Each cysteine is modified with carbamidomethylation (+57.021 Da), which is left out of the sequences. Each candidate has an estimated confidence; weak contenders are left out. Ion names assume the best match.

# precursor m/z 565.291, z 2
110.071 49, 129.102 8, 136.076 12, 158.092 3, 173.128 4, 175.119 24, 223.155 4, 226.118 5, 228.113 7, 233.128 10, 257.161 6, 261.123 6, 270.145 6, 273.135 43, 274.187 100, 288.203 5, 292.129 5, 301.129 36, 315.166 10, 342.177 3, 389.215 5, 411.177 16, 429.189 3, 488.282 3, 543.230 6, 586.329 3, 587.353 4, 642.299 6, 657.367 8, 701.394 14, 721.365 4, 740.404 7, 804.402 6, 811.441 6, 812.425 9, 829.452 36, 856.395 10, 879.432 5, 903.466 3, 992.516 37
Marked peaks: imm(H) at 110.07; imm(Y) at 136.08; y1-NH3+ at 158.09; y1+ at 175.12; y2-NH3+ at 257.16; a2+ at 273.14; y2+ at 274.19; int(YQ) at 292.13; b2+ at 301.13; int(QNV) at 342.18; y3+ at 389.22; b3-H2O+ at 411.18; b3+ at 429.19; y4+ at 488.28; b4+ at 543.23; y5+ at 587.35; b5+ at 642.30; y6+ at 701.39; y7-H2O+ at 811.44; y7-NH3+ at 812.43; y7+ at 829.45; b7+ at 856.40; y8+ at 992.52
Top candidate: HYQNVVDVR (confidence 99%)
Modifications: none
Elemental formula: C49H76N16O15
Share of listed intensity explained: 81%
Cleavages seen: 8 of 8
Source protein: Semenogelin-2 (SEMG2, Q02383)
Species: Homo sapiens
Residues the ladder does not order: none

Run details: This one is from Homo sapiens. Experimental condition: clinical group: histologically normal; time: adult; material: prostate; extract: basic reversed-phase peptide fractionation; method: basic reversed-phase fractionation, LTQ Orbitrap Elite; fraction: 02. The data were collected using HCD fragmentation.